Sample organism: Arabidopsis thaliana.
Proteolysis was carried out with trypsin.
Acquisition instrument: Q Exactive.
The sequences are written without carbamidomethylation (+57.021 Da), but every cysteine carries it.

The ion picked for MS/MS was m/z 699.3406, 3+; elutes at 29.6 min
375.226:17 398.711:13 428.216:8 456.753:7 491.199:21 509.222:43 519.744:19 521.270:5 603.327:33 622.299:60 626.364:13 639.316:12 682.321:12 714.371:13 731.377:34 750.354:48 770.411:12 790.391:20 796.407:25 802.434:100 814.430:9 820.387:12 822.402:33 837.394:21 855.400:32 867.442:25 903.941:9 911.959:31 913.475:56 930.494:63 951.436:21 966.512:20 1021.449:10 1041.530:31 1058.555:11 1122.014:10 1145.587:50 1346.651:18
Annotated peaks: y3 +LDK = 375.226, y7 = 802.434, y8 +Q = 930.494, y9 +Q = 1058.555, y10 +S = 1145.587, y12 +SN = 1346.651, b6 = 622.299, b7 +Q = 750.354, b8 +S = 837.394, b9 +N = 951.436, y6-NH3 = 714.371, y8-NH3 = 913.475, y9-NH3 = 1041.530, y9-NH3²⁺ = 521.270, b5-H2O = 491.199, b10-NH3 = 1021.449, internal AQDL = 428.216
Plausible peptides:
1. EHAGNIQSNSQQAQDLLDK [99%]
Modifications: none | Calculated mass: 2094.9930 Da | Precursor error: +3.3 ppm | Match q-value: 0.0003 | Measured neutral mass: 2095.000 Da | Order not shown by the fragments: E1-I6, A13-L16, L17-K19